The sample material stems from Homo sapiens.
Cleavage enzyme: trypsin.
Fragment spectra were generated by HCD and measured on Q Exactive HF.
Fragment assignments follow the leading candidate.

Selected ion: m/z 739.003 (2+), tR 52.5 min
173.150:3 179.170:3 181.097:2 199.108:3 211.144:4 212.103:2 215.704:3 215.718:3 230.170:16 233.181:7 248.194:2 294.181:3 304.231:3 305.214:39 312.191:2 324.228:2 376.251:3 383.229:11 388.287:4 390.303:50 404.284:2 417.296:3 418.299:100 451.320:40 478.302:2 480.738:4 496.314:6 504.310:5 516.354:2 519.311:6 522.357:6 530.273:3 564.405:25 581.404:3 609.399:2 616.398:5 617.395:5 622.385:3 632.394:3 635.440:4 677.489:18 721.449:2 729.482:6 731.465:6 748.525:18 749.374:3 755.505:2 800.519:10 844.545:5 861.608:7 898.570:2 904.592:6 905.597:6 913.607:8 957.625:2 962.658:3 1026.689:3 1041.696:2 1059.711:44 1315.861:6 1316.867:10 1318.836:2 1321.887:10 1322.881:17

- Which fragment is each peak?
  451.32 [y1 +K(+304.21)]; 564.41 [y2 +L]; 677.49 [y3 +L]; 748.53 [y4 +A]; 861.61 [y5 +L]; 962.66 [y6 +T]; 1059.71 [y7 +P]; 418.30 [b1 +(+304.21)-I]; 616.40 [b3 +PT]; 729.48 [b4 +L]; 800.52 [b5 +A]; 913.61 [b6 +L]; 1026.69 [b7 +L]; 1041.70 [y7-H2O]; 390.30 [a1]; 181.10 [int. PT-H2O]; 199.11 [int. PT]; 294.18 [int. PTL-H2O]; 312.19 [int. PTL]; 383.23 [int. PTLA]; 496.31 [int. PTLAL]; 609.40 [int. PTLALL]; 305.21 [tag ion]

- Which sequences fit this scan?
  (+304.21)-IPTLALLK(+304.21)
Certainty: 99%

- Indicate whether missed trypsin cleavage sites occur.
  The peptide contains none.

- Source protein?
  Thioredoxin domain-containing protein 9 (TXNDC9, O14530), residues 143 to 150.

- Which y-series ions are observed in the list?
  y1, y2, y3, y4, y5, y6 and y7.

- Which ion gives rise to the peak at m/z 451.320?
  m/z 451.320 is labelled y1, which refers to the last residue (K), charge 1+.